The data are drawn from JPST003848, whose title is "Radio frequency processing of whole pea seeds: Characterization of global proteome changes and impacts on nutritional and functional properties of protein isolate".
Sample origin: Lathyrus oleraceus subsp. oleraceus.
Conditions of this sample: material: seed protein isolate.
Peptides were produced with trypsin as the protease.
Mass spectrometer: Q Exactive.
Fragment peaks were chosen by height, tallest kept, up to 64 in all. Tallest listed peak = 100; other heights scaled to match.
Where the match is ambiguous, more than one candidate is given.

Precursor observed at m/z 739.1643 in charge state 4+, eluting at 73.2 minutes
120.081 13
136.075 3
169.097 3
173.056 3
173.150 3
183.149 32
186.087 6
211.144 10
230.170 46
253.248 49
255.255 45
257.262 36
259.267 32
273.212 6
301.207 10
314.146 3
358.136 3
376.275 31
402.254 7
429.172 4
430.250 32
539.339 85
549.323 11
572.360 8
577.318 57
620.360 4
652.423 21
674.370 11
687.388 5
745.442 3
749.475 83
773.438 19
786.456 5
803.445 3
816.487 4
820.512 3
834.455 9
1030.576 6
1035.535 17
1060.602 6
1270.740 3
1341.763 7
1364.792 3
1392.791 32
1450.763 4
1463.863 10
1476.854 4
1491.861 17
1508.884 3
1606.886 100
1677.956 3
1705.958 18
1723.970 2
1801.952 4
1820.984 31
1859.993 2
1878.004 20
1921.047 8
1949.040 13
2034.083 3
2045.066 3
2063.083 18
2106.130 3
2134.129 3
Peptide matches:
#1 [TMT6plex]-AEFPVFDK[TMT6plex]VDVN[Deamidated]GANAAPIYK[TMT6plex] - fairly high, 95%
Modifications: a TMT 6/10/11-plex tag on the N-terminus, a TMT 6/10/11-plex tag on K8, deamidation on N12 and a TMT 6/10/11-plex tag on K21
Calculated mass: 2952.6205 Da
Mass error: +2.6 ppm
Bond coverage: 19 of 20
From protein: Glutathione peroxidase (KIW84_070882, A0A9D4ZU59)
Organism: Pisum sativum
Precursor neutral mass: 2952.628 Da
Fragment ions: 1606.886 -> b_10 | 539.339 -> y_2 | 749.475 -> y_4 | 577.318 -> b_3 | 230.170 -> whole tag | 430.250 -> b_2 | 1392.791 -> b_8 | 183.149 -> int PI-CO | 376.275 -> y_1 | 1820.984 -> b_12 | 652.423 -> y_3 | 1878.004 -> b_13 | 773.438 -> b_5 | 1705.958 -> b_11 | 2063.083 -> b_15 | 1035.535 -> b_7 | 1491.861 -> b_9 | 120.081 -> immonium F | 1949.040 -> b_14 | 674.370 -> b_4 | 549.323 -> a_3 | 211.144 -> int PI | 1463.863 -> a_9 | 301.207 -> b_1 | 1921.047 -> a_14 | 572.360 -> int DK[TMT6plex]V | 402.254 -> a_2 | 186.087 -> int AN | 273.212 -> a_1 | 687.388 -> int DK[TMT6plex]VD | 620.360 -> int FDK[TMT6plex] | 816.487 -> int PVFDK[TMT6plex] | 1364.792 -> a_8 | 2045.066 -> b_15-H2O | 136.075 -> immonium Y | 2106.130 -> a_16 | 358.136 -> int N[Deamidated]GAN | 314.146 -> int GANA | 2134.129 -> b_16 | 745.442 -> a_5 | 169.097 -> int AP | 1677.956 -> a_11 | 820.512 -> y_5 | 173.056 -> int N[Deamidated]G | 1859.993 -> b_13-H2O